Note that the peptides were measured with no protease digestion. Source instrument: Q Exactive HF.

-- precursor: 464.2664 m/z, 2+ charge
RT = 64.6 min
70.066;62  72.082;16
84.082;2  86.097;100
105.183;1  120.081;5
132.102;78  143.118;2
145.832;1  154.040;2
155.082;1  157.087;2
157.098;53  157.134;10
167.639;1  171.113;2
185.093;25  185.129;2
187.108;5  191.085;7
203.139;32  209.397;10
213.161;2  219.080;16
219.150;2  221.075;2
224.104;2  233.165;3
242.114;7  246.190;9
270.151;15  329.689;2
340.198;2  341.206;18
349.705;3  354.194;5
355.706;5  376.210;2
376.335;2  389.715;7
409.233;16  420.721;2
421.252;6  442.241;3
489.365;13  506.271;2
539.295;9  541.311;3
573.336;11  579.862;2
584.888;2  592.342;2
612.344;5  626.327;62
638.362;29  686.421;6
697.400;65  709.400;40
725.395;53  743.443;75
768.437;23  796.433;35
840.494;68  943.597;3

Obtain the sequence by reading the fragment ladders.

The precursor at m/z 464.2664 with charge 2+ has a neutral mass of 926.518 Da.

Starting from water plus a proton (19.018), the y series reads from the C-terminus:
y1 132.102: +113.084 = L/I
y2 203.139: +71.037 = A
y ion 573.336: +370.197 = residues not identified by this step
y ion 686.421: +113.085 = L/I
y ion 743.443: +57.022 = G
y ion 840.494: +97.051 = P
MH+ minus the last y ion: 87.03 = S

b-ion series, N-terminus onward, starting at 1.007 (a proton):
b2 185.093: +184.086 = possibly P + S (order not shown)
b3 242.114: +57.021 = G
b ion 626.327: +384.213 = residues not identified by this step
b ion 725.395: +99.068 = V
b ion 796.433: +71.038 = A
Remaining mass between the last b ion and MH+ - H2O: 113.08 = L/I

b 626.327 plus y 573.336 differs from the neutral mass plus two protons by 271.13 = possibly D + R (order not shown)

Reading, N- to C-terminus: SPGL[271.13]VAL (unresolved stretches are given as masses). L is written for L/I.

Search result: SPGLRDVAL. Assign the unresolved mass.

271.13: RD, 271.128 by calculation
The peptide's calculated mass is 926.519 Da.

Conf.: confident, 99%
Identified fragments: 132.10 y1; 203.14 y2; 573.34 y5; 686.42 y6; 743.44 y7; 840.49 y8; 185.09 b2; 242.11 b3; 626.33 b6; 725.40 b7; 796.43 b8; 185.13 y2-H2O; 224.10 b3-H2O; 354.19 b7-H2O++; 389.72 b8-H2O++; 157.10 a2; 697.40 a7; 768.44 a8; 143.12 int(GL-CO); 155.08 int(PG); 171.11 int(GL); 442.24 int(GLRD); 539.30 int(PGLRD); 638.36 int(PGLRDV); 70.07 Imm-P; 72.08 Imm-V; 86.10 Imm-L/I